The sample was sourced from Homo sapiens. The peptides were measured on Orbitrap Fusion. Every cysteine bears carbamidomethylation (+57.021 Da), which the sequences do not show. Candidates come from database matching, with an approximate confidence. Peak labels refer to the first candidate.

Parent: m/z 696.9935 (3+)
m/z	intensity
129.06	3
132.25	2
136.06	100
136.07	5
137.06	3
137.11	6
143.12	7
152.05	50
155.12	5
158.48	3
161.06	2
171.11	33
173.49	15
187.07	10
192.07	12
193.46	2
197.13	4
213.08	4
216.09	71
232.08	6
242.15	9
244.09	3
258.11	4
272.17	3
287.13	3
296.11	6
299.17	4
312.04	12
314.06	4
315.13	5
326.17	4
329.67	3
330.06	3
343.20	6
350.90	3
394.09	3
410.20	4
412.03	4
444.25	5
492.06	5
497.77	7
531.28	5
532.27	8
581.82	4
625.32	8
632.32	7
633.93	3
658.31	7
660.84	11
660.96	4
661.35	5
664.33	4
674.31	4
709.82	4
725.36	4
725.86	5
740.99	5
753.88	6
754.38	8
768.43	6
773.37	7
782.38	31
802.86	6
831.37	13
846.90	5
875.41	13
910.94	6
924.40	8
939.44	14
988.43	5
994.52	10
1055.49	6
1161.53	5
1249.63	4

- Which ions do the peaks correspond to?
  155.12 [y1 +K[+8.0142]] | 343.20 [y3 +TS] | 444.25 [y4 +T] | 531.28 [y5 +S] | 632.32 [y6 +T] | 768.43 [y7 +K[+8.0142]] | 994.52 [y9 +PE] | 497.77 [y9++] | 1161.53 [y10 +S[+79.9663]] | 674.31 [y12++ +SV] | 709.82 [y13++ +A] | 802.86 [y15++ +GE] | 831.37 [y16++ +G] | 988.43 [y20++] | 171.11 [b2 +LG] | 242.15 [b3 +A] | 299.17 [b4 +G] | 924.40 [b19++] | 137.11 [y1-H2O] | 532.27 [y10-H3PO4++] | 581.82 [y11-H3PO4++] | 1249.63 [y12-H3PO4] | 625.32 [y12-H3PO4++] | 660.84 [y13-H3PO4++] | 725.36 [y14-H3PO4++] | 753.88 [y15-H3PO4++] | 782.38 [y16-H3PO4++] | 846.90 [y17-H3PO4++] | 910.94 [y19-H3PO4++] | 939.44 [y20-H3PO4++] | 410.20 [b5-H2O] | 875.41 [b19-H3PO4++] | 143.12 [a2] | 664.33 [p-H3PO4+++] | 129.06 [GA internal] | 187.07 [GE internal] | 244.09 [GEG internal] | 258.11 [AGE internal] | 315.13 [GAGE internal] | 661.35 [y13-H3PO4++ iso1] | 725.86 [y14-H3PO4++ iso1] | 754.38 [y15-H3PO4++ iso1]

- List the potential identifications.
  LGAGEGGEASVS[+79.9663]PEK[+8.0142]TSTTSK[+8.0142]
Assignment confidence: secure